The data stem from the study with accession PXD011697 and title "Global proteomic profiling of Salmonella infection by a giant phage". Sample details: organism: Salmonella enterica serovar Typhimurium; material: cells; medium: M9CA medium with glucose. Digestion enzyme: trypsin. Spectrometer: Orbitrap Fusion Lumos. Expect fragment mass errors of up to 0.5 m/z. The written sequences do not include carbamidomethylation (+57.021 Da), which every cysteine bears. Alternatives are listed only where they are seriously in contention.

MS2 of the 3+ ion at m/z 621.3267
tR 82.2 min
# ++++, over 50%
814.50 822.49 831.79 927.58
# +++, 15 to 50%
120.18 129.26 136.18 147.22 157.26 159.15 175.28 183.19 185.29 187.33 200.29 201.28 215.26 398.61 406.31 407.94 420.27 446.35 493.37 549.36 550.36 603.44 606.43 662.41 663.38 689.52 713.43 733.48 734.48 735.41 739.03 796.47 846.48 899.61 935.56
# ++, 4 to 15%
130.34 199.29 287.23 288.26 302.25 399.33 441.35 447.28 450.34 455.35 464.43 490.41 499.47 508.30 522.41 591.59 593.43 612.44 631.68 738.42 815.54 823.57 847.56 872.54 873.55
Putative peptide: VSRPSADTIISELSGMAK (confident, 99%)
Modifications: none
Formula: C78H136N22O28S
Monoisotopic mass: 1860.9615 Da
Mass error: -1.7 ppm
Intensity explained: 42%
Cleavages seen: 11 of 17
Fragment matches: 147.22 y1; 175.28 y3++; 406.31 y4; 493.37 y5; 606.43 y6; 735.41 y7; 822.49 y8; 935.56 y9; 187.33 b2; 713.43 b7; 814.50 b8; 407.94 b8++; 927.58 b9; 464.43 b9++; 200.29 y2-H2O; 796.47 b8-H2O; 455.35 b9-H2O++; 159.15 a2; 815.54 b8 isotope; 823.57 y8 isotope